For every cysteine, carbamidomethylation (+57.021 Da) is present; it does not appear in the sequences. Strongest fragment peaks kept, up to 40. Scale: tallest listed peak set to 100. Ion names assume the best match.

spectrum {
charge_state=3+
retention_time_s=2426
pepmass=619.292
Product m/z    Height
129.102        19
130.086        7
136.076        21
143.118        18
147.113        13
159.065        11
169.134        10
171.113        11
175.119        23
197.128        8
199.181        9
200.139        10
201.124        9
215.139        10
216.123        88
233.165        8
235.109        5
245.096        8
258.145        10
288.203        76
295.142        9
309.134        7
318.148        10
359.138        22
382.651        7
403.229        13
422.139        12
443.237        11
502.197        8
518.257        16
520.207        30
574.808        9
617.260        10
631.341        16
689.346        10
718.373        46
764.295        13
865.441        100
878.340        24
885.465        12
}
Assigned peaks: a2+ = 143.118, b2+ = 171.113, y1+ = 175.119, SI internal = 201.124, FS internal = 235.109, PM[+15.9949] internal = 245.096, y2+ = 288.203, b3+ = 318.148, PM[+15.9949]N internal = 359.138, y3+ = 403.229, b5-H2O+ = 502.197, y4+ = 518.257, b5+ = 520.207, b6+ = 617.260, y5+ = 631.341, y6+ = 718.373, b7+ = 764.295, y7+ = 865.441, b8+ = 878.340
ID: VAM[+15.9949]SDPM[+15.9949]NIFSIDDLR, probability 0.99
PTMs: oxidation on M3 and oxidation on M7; Monoisotopic mass: 1854.8492 Da; Intensity explained: 60%; Bonds covered: 13 of 15; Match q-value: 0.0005; Protein match: Type II secretion system protein E (Cthe_1107, A3DEG0); Residues: 311-326

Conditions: Recorded for this sample: organism: SEM1b microbial consortium (Ruminiclostridium thermocellum, Coprothermobacter proteolyticus, Methanothermobacter thermautotrophicus and others); material: cells from culture; medium: spruce cellulose medium; time: 13 h. Proteins were digested with trypsin. These are HCD spectra acquired on Q Exactive.